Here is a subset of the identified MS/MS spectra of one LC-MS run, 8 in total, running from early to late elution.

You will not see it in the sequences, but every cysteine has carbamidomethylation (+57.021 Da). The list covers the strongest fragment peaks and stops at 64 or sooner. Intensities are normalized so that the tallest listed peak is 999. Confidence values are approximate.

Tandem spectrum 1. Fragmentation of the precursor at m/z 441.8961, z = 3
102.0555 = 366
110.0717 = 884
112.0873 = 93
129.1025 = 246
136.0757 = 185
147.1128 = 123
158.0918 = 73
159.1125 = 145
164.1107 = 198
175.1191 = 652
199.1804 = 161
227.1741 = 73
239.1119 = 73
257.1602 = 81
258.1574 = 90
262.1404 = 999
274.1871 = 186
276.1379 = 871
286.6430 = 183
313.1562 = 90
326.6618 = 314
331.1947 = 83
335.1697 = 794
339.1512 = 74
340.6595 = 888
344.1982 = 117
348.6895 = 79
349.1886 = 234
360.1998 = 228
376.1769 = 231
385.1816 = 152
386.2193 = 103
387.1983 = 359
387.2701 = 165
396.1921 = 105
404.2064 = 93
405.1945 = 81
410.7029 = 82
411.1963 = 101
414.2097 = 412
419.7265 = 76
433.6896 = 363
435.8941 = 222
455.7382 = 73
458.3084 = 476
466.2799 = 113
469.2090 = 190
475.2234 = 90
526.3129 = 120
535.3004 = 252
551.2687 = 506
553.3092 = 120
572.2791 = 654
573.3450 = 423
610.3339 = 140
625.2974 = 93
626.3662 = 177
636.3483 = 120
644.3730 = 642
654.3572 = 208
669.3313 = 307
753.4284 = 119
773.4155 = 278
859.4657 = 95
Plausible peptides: {"RQEHEADAIVR": "99%"}
Measured neutral mass: 1322.666 Da
Identified fragments:
- 102.06: immonium E
- 110.07: immonium H
- 112.09: immonium R-NH3
- 158.09: y1-NH3+
- 175.12: y1+
- 257.16: y2-NH3+
- 274.19: y2+
- 276.14: b4++
- 340.66: b5++
- 376.18: b6++
- 387.27: y3+
- 414.21: b3+
- 433.69: b7++
- 435.89: p-H2O+++
- 455.74: y8++
- 458.31: y4+
- 469.21: b8++
- 551.27: b4+
- 626.37: y6-H2O+
- 644.37: y6+
- 773.42: y7+

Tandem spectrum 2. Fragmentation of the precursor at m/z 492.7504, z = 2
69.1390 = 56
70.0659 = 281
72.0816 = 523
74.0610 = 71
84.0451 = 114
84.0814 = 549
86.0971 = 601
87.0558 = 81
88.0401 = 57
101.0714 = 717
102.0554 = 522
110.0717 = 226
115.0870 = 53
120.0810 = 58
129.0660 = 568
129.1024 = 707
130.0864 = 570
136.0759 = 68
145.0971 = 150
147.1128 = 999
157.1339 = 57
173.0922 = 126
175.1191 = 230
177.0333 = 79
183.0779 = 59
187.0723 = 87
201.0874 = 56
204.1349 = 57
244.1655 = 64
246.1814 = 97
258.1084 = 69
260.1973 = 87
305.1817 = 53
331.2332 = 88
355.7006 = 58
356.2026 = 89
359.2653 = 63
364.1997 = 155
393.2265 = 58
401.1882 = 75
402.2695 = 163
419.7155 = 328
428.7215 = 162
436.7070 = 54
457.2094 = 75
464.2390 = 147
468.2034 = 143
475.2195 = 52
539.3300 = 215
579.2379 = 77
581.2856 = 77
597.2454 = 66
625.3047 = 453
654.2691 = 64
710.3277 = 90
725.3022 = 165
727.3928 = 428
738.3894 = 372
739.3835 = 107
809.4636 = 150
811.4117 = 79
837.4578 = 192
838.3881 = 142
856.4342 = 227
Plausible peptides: {"GAEGMHAAIK": "99%"}
Measured neutral mass: 983.486 Da
Identified fragments:
- 84.05: immonium E-H2O
- 84.08: immonium K-NH3
- 86.10: immonium L/I
- 101.07: a2+
- 102.06: immonium E
- 110.07: immonium H
- 129.07: b2+
- 129.10: y1-H2O+
- 130.09: y1-NH3+
- 147.11: y1+
- 173.09: internal-AE-CO
- 183.08: internal-AE-H2O
- 187.07: internal-EG
- 201.09: internal-AE
- 258.11: b3+
- 260.20: y2+
- 331.23: y3+
- 364.20: y7++
- 393.23: internal-HAAI
- 402.27: y4+
- 419.72: y8-H2O++
- 428.72: y8++
- 464.24: y9++
- 539.33: y5+
- 654.27: b7+
- 725.30: b8+
- 727.39: y7+
- 838.39: b9+
- 856.43: y8+

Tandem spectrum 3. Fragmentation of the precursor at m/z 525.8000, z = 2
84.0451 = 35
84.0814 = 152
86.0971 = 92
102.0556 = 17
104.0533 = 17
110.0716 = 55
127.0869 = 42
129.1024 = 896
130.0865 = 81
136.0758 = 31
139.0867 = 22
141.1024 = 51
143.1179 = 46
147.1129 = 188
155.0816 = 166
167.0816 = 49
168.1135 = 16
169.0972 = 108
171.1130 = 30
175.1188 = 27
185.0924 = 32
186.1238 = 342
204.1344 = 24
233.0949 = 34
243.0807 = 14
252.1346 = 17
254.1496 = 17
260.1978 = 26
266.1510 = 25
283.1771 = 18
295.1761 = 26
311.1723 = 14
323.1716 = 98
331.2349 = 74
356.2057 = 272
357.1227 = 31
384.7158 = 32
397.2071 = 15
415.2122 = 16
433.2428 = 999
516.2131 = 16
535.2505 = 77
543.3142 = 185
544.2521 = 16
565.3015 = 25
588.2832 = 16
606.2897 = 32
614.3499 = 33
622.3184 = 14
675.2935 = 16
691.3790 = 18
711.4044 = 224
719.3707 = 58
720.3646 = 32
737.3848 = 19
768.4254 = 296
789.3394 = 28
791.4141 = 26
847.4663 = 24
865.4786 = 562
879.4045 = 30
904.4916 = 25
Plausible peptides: {"GKPGPAPDALK": "99%"}
Measured neutral mass: 1049.585 Da
Identified fragments:
- 84.08: immonium K-NH3
- 86.10: immonium L/I
- 127.09: internal-PG-CO
- 129.10: y1-H2O+
- 130.09: y1-NH3+
- 147.11: y1+
- 155.08: internal-PG
- 168.11: b2-H2O+
- 169.10: b2-NH3+
- 186.12: b2+
- 252.13: internal-PGP
- 260.20: y2+
- 266.15: b3-NH3+
- 283.18: b3+
- 323.17: b4-NH3+
- 331.23: y3+
- 356.21: y7++
- 384.72: y8++
- 397.21: internal-PDAL
- 433.24: y9++
- 535.25: internal-PGPAPD
- 543.31: y5+
- 565.30: internal-PAPDAL
- 614.35: y6+
- 711.40: y7+
- 720.36: b8+
- 768.43: y8+
- 847.47: y9-H2O+
- 865.48: y9+
- 904.49: b10+

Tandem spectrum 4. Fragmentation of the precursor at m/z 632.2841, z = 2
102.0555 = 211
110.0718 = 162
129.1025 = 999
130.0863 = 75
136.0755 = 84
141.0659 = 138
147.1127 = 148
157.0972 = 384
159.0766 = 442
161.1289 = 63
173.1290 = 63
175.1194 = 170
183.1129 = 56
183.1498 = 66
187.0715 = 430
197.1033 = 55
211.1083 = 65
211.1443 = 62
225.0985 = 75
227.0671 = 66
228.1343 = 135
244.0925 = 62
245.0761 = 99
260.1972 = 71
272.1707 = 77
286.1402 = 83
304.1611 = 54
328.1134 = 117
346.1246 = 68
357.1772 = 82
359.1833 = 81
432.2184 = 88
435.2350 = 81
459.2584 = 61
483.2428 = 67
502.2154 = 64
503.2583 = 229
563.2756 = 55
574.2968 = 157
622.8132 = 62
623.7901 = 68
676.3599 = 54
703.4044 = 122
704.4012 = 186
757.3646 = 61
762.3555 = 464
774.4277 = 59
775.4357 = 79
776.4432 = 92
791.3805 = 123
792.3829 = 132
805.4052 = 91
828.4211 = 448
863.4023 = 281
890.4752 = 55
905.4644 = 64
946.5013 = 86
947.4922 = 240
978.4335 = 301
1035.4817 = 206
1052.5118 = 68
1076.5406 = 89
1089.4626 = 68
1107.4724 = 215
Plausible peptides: {"GVEDTMGAAQER": "99%"}
Measured neutral mass: 1262.554 Da
Identified fragments:
- 102.06: immonium E
- 129.10: a2+
- 157.10: b2+
- 175.12: y1+
- 286.14: b3+
- 304.16: y2+
- 328.11: internal-EDT-H2O
- 346.12: internal-EDT
- 432.22: y3+
- 502.22: b5+
- 503.26: y4+
- 574.30: y5+
- 762.36: y7+
- 863.40: y8+
- 978.43: y9+
- 1089.46: b11+
- 1107.47: y10+

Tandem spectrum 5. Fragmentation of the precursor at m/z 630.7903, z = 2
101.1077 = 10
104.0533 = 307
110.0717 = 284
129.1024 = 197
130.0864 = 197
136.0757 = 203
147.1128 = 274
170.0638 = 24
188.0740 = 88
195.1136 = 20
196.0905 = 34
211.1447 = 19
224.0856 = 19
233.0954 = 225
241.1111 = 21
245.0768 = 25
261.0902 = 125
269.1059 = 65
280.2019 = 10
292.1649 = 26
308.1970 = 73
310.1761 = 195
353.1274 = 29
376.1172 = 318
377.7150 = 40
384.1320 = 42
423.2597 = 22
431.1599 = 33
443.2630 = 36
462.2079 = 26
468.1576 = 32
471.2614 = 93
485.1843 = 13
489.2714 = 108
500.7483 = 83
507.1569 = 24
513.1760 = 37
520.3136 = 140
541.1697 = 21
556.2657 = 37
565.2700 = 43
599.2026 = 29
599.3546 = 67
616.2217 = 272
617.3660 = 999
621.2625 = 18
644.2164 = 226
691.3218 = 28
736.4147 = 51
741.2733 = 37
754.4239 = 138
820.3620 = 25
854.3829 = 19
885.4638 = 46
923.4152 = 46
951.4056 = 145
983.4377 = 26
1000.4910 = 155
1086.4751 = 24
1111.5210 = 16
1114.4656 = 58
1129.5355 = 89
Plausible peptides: {"MEDMHPPLYK": "99%"}
Measured neutral mass: 1259.566 Da
Identified fragments:
- 101.11: immonium K
- 104.05: immonium M
- 110.07: immonium H
- 129.10: y1-H2O+
- 130.09: y1-NH3+
- 136.08: immonium Y
- 147.11: y1+
- 195.11: internal-PP
- 211.14: internal-PL
- 233.10: a2+
- 241.11: internal-MH-CO
- 245.08: internal-ED
- 261.09: b2+
- 269.11: internal-MH
- 292.16: y2-H2O+
- 308.20: internal-PPL
- 310.18: y2+
- 376.12: b3+
- 377.72: y6++
- 384.13: internal-DMH
- 423.26: y3+
- 471.26: internal-PPLY
- 500.75: y8++
- 507.16: b4+
- 513.18: internal-EDMH
- 520.31: y4+
- 556.27: y9-H2O++
- 565.27: y9++
- 616.22: a5+
- 617.37: y5+
- 644.22: b5+
- 741.27: b6+
- 754.42: y6+
- 885.46: y7+
- 923.42: a8+
- 951.41: b8+
- 1000.49: y8+
- 1086.48: a9+
- 1111.52: y9-H2O+
- 1114.47: b9+
- 1129.54: y9+

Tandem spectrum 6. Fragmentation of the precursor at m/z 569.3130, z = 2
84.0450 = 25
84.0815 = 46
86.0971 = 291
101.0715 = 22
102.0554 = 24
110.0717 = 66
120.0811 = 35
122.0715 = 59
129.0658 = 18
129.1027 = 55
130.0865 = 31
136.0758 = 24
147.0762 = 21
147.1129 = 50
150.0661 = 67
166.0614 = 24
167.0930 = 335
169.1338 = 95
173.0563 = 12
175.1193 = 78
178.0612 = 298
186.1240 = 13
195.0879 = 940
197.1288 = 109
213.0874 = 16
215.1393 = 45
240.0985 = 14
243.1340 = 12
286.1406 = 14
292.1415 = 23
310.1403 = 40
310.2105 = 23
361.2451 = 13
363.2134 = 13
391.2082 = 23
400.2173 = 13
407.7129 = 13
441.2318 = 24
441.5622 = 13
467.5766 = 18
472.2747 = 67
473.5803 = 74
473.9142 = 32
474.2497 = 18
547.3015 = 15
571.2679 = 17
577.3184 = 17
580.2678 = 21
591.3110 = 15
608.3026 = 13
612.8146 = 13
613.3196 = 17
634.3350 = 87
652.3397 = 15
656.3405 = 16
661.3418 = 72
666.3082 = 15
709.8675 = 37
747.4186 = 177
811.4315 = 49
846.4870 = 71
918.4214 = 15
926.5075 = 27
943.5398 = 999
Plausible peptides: {"GHPVISQMLR": "99%"}
Measured neutral mass: 1136.611 Da
Identified fragments:
- 84.05: immonium Q-NH3
- 86.10: immonium L/I
- 101.07: immonium Q
- 110.07: immonium H
- 167.09: a2+
- 169.13: internal-PV-CO
- 175.12: y1+
- 195.09: b2+
- 197.13: internal-PV
- 292.14: b3+
- 310.21: internal-PVI
- 363.21: a4+
- 391.21: b4+
- 472.27: y8++
- 547.30: y4+
- 634.34: y5+
- 656.34: internal-PVISQM
- 747.42: y6+
- 846.49: y7+
- 926.51: y8-NH3+
- 943.54: y8+

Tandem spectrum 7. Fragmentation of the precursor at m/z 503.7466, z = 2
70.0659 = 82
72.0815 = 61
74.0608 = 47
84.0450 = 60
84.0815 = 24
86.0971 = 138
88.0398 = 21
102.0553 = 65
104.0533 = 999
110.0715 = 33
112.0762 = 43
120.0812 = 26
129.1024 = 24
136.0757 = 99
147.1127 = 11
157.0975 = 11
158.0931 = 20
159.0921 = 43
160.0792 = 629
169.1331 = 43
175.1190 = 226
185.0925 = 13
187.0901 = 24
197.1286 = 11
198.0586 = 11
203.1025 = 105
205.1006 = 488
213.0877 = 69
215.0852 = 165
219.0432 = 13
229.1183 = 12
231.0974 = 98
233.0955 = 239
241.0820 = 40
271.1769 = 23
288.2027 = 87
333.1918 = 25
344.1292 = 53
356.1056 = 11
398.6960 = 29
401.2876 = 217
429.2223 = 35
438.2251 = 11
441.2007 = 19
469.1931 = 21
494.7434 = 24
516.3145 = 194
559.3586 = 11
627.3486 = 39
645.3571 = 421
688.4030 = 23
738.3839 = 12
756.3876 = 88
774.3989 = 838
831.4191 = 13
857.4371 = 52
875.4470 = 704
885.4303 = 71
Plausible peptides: {"MTEEDLLR": "99%"}
Measured neutral mass: 1005.479 Da
Identified fragments:
- 74.06: immonium T
- 84.05: immonium E-H2O
- 86.10: immonium L/I
- 88.04: immonium D
- 102.06: immonium E
- 104.05: immonium M
- 158.09: y1-NH3+
- 175.12: y1+
- 203.10: internal-TE-CO
- 205.10: a2+
- 213.09: internal-TE-H2O
- 215.09: b2-H2O+
- 229.12: internal-DL
- 231.10: internal-TE
- 233.10: b2+
- 271.18: y2-NH3+
- 288.20: y2+
- 344.13: b3-H2O+
- 401.29: y3+
- 429.22: y7-H2O++
- 438.23: y7++
- 494.74: p-H2O++
- 516.31: y4+
- 627.35: y5-H2O+
- 645.36: y5+
- 756.39: y6-H2O+
- 774.40: y6+
- 857.44: y7-H2O+
- 875.45: y7+

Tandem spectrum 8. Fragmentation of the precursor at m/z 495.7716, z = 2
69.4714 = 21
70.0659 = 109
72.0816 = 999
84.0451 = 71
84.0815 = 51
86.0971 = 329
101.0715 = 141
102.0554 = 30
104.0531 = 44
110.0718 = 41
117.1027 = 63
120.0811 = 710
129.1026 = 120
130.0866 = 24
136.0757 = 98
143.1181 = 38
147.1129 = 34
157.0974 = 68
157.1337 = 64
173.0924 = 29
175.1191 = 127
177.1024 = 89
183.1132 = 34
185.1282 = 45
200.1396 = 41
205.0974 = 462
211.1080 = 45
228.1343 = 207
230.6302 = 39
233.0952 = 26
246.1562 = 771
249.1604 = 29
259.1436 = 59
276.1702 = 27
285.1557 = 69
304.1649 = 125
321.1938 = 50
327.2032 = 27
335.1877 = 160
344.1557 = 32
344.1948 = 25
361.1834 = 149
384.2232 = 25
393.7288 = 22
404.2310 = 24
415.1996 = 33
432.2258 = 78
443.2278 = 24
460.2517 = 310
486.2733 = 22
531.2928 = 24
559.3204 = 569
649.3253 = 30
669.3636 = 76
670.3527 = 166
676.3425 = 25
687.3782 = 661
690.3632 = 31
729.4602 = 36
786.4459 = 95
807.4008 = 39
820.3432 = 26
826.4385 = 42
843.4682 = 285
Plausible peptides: {"FGVQVVDAR": "99%"}
Measured neutral mass: 989.529 Da
Identified fragments:
- 72.08: immonium V
- 84.05: immonium Q-NH3
- 101.07: immonium Q
- 120.08: immonium F
- 129.10: internal-GV-CO
- 157.10: internal-GV
- 175.12: y1+
- 177.10: a2+
- 200.14: internal-VQ-CO
- 205.10: b2+
- 228.13: internal-VQ
- 230.63: y4++
- 246.16: y2+
- 276.17: a3+
- 285.16: internal-GVQ
- 304.16: b3+
- 327.20: internal-VQV
- 335.19: y6-H2O++
- 344.16: y3-NH3+
- 344.19: y6++
- 361.18: y3+
- 384.22: internal-GVQV
- 393.73: y7++
- 404.23: a4+
- 415.20: b4-NH3+
- 432.23: b4+
- 443.23: y4-NH3+
- 460.25: y4+
- 531.29: b5+
- 559.32: y5+
- 669.36: y6-H2O+
- 670.35: y6-NH3+
- 687.38: y6+
- 786.45: y7+
- 826.44: y8-NH3+
- 843.47: y8+

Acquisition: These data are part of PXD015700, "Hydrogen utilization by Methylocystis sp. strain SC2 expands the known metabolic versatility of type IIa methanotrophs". Organism of origin: Methylocystis hydrogenophila. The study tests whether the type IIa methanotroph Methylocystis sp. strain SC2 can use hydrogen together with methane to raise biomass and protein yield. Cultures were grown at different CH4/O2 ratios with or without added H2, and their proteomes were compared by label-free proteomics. Sample conditions: strain: SC2; material: cells. The digesting enzyme was trypsin. The data come from Q Exactive.